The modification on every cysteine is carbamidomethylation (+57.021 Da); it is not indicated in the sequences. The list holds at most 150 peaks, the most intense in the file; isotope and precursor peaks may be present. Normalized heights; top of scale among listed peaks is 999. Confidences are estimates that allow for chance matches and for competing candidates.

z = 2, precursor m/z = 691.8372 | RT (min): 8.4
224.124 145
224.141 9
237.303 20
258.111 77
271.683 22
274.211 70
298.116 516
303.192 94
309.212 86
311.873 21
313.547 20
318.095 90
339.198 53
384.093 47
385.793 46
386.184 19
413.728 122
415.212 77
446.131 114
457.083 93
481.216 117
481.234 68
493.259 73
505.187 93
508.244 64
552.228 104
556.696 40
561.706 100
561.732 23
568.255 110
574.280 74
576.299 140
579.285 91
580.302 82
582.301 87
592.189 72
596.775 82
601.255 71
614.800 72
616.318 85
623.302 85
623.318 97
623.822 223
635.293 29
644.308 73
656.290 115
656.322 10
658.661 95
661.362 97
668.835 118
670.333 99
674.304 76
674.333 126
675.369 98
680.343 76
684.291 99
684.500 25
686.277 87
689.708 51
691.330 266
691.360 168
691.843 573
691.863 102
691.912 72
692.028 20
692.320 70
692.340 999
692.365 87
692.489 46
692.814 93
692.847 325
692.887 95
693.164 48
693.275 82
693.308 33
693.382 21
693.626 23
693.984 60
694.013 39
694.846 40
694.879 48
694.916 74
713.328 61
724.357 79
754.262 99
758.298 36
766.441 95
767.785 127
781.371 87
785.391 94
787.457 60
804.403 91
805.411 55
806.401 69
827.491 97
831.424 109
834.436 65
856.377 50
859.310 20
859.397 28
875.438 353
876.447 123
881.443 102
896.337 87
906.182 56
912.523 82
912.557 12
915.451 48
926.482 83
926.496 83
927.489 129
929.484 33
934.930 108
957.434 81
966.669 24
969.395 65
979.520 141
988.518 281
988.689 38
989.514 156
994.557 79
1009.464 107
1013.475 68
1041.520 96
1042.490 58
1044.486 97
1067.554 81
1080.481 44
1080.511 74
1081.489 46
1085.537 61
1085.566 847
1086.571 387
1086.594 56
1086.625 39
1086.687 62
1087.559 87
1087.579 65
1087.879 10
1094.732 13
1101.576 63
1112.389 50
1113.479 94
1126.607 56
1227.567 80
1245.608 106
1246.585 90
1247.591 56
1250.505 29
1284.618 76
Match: HCPLAIDCLQR, 99%
Elemental formula: C57H95N19O17S2
Theoretical neutral mass: 1381.6595 Da
Cleavages seen: 7 of 10
Precursor neutral mass: 1381.660 Da
Stretches of unproven order: I6-D7, C8-L9, Q10-R11
Fragment assignments: y9 1085.57; y9 isotope 1086.57; y7 875.44; y8 988.52; y8 isotope 989.51; y4 576.30; b6-H2O 674.33; y7 isotope 876.45; y10 1245.61; y6 804.40; y10++ 623.30; y9-H2O 1067.55; y5-NH3 674.30; b9 1080.51; y10-NH3++ 614.80; b4 508.24; y6 isotope 805.41

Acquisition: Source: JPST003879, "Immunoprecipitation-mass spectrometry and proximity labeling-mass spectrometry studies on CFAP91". The sample was obtained from Mus musculus. Sample conditions: method: nanoLC-MS/MS, timsTOF Pro. Proteolysis was carried out with trypsin.